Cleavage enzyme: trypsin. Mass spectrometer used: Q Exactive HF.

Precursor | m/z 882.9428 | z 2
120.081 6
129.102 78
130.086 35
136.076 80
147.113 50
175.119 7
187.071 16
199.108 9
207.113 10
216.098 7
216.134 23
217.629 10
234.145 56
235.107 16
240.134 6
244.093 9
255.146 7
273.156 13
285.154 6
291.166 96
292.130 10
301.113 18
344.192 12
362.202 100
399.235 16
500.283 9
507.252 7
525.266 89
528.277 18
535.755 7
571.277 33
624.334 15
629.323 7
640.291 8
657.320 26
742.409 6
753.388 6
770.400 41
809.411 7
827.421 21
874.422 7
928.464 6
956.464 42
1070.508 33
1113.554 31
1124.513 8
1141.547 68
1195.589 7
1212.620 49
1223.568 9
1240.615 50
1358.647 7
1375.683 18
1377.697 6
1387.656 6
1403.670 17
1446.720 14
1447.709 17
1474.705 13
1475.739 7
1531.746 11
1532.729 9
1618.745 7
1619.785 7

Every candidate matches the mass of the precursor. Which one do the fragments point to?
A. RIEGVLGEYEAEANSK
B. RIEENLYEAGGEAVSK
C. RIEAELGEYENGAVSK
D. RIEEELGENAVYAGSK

The answer is RIEEELGENAVYAGSK, option D.

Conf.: 99%
Fragment ions:
* 362.202 = y4
* 291.166 = y3
* 525.266 = y5
* 136.076 = Y immonium
* 129.102 = y1-H2O
* 1141.547 = b10
* 234.145 = y2
* 147.113 = y1
* 1240.615 = b11
* 1212.620 = a11
* 956.464 = b8
* 770.400 = b6
* 130.086 = y1-NH3
* 571.277 = b10 2+
* 1070.508 = b9
* 1113.554 = a10
* 657.320 = b5
* 216.134 = y2-H2O
* 827.421 = b7
* 528.277 = b4
* 301.113 = int(GEN)
* 1375.683 = a12
* 1403.670 = b12
* 399.235 = b3
* 235.107 = int(YA)
* 187.071 = int(GE)
* 624.334 = y6
* 1446.720 = a13
* 273.156 = y3-H2O
* 1474.705 = b13
* 344.192 = y4-H2O
* 1531.746 = b14
* 207.113 = int(YA-CO)
* 292.130 = int(YAG)
* 500.283 = a4
* 244.093 = int(EN)
* 640.291 = b5-NH3
* 1124.513 = b10-NH3
* 535.755 = b9 2+
* 809.411 = y8
* 216.098 = int(AGS)
* 629.323 = a5
* 874.422 = precursor-NH3 2+
* 507.252 = y5-H2O
* 742.409 = a6
* 285.154 = int(NAV)